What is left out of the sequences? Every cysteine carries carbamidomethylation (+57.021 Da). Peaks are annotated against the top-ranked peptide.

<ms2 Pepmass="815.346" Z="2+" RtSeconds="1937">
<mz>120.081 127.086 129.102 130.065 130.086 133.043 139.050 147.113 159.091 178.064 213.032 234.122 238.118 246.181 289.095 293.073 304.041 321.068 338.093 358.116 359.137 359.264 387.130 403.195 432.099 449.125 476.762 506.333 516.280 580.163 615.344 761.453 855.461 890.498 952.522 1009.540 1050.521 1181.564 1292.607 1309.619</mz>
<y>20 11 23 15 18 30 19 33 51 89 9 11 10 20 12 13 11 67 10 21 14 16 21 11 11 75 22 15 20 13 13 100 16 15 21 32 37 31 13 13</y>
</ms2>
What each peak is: immonium F at 120.081, y1-H2O at 129.102, y1-NH3 at 130.086, a1 at 133.043, y1 at 147.113, y2 at 246.181, CQ internal at 289.095, a2 at 293.073, b2 at 321.068, y3 at 359.264, CEP internal at 387.130, PGTF internal at 403.195, b3-NH3 at 432.099, b3 at 449.125, y4 at 506.333, PGTFL internal at 516.280, b4 at 580.163, PGTFLV internal at 615.344, y7 at 761.453, y8 at 890.498, y9 at 1050.521, y10 at 1181.564, y11-NH3 at 1292.607, y11 at 1309.619
Likeliest peptide: CCQMCEPGTFLVK
Estimated probability: 0.99
Theoretical neutral mass: 1628.6819 Da; Organism: Homo sapiens; Order not fixed by the main ion series: P7-T9

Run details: Taxon: Homo sapiens. Experimental condition: material: urine; clinical group: healthy; extract: protein fraction (ultrafiltration retentate, digested); fraction: fraction 3-5; method: LC-MS/MS, Q Exactive. Fragmentation was carried out by HCD.